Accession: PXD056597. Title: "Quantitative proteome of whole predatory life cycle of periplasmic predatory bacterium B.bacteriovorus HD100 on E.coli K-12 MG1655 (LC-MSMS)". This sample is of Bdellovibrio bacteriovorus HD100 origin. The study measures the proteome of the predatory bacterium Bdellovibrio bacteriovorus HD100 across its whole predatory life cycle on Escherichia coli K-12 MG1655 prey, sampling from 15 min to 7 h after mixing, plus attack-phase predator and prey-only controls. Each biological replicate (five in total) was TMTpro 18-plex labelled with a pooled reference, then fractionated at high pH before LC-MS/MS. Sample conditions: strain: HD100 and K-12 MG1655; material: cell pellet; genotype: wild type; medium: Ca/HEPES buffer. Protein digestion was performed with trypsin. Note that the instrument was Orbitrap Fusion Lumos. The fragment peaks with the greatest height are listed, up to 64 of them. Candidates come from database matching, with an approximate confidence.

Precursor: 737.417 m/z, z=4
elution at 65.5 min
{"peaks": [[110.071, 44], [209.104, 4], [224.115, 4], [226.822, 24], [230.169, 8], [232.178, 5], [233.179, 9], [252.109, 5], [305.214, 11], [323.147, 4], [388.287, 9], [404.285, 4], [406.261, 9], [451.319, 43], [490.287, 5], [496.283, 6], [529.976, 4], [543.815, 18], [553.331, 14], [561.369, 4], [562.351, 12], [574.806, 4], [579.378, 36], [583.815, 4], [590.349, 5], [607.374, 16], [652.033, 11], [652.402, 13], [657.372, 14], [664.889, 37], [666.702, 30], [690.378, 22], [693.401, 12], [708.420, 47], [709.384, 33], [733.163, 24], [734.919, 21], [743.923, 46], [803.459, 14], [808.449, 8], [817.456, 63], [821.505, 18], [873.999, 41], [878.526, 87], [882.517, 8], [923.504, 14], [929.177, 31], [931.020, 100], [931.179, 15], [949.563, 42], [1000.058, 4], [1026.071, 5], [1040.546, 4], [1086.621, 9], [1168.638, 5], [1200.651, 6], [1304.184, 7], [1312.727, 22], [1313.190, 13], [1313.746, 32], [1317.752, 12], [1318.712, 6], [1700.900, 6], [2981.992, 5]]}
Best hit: [TMTpro]-TFVEK[TMTpro]DGTFINHAGLEQK[TMTpro]
ID confidence: very strong
Modifications: a TMTpro tag on the N-terminus, a TMTpro tag on K5 and a TMTpro tag on K18 | Intensity explained: 78% | Backbone bonds with an ion: 16 of 17 | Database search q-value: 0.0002 | Species: Bdellovibrio bacteriovorus | Observed mass: 2945.639 Da
Annotation: 451.319 = y1, 579.378 = y2, 708.420 = y3, 821.505 = y4, 878.526 = y5, 949.563 = y6, 1086.621 = y7, 543.815 = y7^2, 1313.746 = y9, 657.372 = y9^2, 406.261 = b1, 553.331 = b2, 652.402 = b3, 607.374 = b5^2, 664.889 = b6^2, 693.401 = b7^2, 743.923 = b8^2, 817.456 = b9^2, 873.999 = b10^2, 931.020 = b11^2, 666.702 = b12^3, 690.378 = b13^3, 709.384 = b14^3, 561.369 = y2-H2O, 562.351 = y2-NH3, 734.919 = b8-H2O^2, 808.449 = b9-H2O^2, 1026.071 = b13-H2O^2, 733.163 = p-NH3^4, 209.104 = int HA, 224.115 = int NH-CO, 252.109 = int NH, 323.147 = int NHA, 110.071 = H immonium, 305.214 = whole tag